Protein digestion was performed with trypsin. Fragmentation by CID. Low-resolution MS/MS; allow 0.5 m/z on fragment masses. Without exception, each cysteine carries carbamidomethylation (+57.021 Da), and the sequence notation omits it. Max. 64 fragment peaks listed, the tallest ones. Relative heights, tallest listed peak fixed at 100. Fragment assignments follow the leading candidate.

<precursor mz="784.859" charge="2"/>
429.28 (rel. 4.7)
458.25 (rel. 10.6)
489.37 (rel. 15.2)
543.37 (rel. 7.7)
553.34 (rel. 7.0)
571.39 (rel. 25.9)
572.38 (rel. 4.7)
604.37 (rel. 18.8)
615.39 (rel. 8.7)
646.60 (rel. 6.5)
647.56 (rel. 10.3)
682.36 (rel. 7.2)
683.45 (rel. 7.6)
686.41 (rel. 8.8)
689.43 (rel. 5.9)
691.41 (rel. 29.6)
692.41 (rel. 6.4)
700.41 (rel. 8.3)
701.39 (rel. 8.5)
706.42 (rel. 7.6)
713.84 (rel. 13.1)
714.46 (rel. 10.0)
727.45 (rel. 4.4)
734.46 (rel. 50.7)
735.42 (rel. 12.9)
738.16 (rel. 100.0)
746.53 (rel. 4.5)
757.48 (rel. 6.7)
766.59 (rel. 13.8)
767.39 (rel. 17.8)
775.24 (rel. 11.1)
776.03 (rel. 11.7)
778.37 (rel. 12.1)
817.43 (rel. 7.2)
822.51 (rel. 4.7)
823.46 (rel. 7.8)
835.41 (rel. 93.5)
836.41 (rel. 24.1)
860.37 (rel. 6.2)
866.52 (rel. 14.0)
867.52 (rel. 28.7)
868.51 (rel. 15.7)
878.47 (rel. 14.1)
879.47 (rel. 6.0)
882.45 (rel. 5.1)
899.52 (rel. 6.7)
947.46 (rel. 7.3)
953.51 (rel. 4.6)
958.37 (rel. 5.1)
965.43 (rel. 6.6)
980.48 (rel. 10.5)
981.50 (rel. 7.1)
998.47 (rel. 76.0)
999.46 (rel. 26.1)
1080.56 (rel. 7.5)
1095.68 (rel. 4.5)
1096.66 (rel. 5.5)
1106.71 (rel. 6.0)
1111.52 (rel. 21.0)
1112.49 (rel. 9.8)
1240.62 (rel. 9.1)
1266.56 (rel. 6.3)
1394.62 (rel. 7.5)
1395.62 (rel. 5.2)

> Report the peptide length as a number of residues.
Number of residues: 13.

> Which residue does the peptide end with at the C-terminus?
Arginine, R.

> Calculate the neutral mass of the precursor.
Using (m/z − 1.00728) × 2, the mass is 1567.703 Da.

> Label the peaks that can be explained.
458.25: b4+ | 489.37: y3+ | 543.37: a5+ | 553.34: b5-H2O+ | 571.39: b5+ | 572.38: b5+ 13C | 604.37: y4+ | 691.41: y5+ | 692.41: y5+ 13C | 706.42: a6+ | 713.84: y11++ | 734.46: b6+ | 735.42: b6+ 13C | 776.03: precursor-H2O++ | 778.37: y6+ | 817.43: y7-H2O+ | 835.41: y7+ | 836.41: y7+ 13C | 860.37: b8-H2O+ | 878.47: b8+ | 879.47: b8+ 13C | 947.46: b9-H2O+ | 965.43: b9+ | 980.48: y8-H2O+ | 998.47: y8+ | 999.46: y8+ 13C | 1080.56: b10+ | 1111.52: y9+ | 1112.49: y9+ 13C | 1240.62: y10+ | 1266.56: b11+ | 1394.62: b12+ | 1395.62: b12+ 13C

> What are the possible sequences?
AAWELYGSSDWQR
Assignment confidence: confident

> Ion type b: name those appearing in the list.
b4, b5, b6, b8, b9, b10, b11 and b12.

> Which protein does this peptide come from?
starch synthase (CHLRE_06g282000v5, A0A2K3DPQ2), residues 1175 to 1187; the same sequence is also encoded elsewhere (other genes: 1).